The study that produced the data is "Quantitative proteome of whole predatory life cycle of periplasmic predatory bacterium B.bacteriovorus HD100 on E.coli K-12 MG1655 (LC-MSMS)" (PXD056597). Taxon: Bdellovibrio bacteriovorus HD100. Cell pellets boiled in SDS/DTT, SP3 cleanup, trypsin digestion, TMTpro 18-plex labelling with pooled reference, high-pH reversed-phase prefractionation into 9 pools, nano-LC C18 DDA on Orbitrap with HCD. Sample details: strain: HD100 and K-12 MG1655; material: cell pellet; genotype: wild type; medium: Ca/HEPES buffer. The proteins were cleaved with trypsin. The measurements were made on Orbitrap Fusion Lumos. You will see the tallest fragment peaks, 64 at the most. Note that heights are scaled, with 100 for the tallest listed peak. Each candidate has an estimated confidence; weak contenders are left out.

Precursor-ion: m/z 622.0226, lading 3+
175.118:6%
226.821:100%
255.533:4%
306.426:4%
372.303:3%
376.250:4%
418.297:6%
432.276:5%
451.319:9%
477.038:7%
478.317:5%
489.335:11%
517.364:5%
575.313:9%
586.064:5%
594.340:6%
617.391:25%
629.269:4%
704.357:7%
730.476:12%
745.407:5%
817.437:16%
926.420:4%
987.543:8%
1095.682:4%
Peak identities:
ion	m/z
y1	175.12
y5	575.31
y6	704.36
y7	817.44
y9	987.54
b1	376.25
b2	489.34
b3	617.39
b4	730.48
Leading candidate: [TMTpro]-ALQLM[Oxidation]GILESAELR
Posterior probability: 99%
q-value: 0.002
Precursor neutral mass: 1863.046 Da